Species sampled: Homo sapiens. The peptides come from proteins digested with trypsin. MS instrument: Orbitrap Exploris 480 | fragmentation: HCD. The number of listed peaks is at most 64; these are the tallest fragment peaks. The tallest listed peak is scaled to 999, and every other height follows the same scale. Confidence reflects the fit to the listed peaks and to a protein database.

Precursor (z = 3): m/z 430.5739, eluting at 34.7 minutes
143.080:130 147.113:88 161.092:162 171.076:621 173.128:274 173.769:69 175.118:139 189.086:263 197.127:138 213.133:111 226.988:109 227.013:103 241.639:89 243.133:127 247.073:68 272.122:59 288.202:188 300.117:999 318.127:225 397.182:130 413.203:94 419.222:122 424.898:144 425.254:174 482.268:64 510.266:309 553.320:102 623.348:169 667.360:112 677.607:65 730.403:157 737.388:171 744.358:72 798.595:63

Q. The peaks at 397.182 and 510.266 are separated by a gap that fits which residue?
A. gap=113.084; residue=leucine or isoleucine (L/I); residue mass=113.084

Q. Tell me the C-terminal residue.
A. Arginine (R).

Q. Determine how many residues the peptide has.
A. 10 residues.

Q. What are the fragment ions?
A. 175.118 (y1), 288.202 (y2), 425.254 (y3), 213.133 (y3²⁺), 553.320 (y4), 667.360 (y5), 397.182 (b3), 510.266 (b4), 623.348 (b5), 737.388 (b6), 482.268 (a4), 424.898 (precursor-NH3³⁺)

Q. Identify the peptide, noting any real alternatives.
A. [Gln->pyro-Glu]-QREILNQHLR [0.99]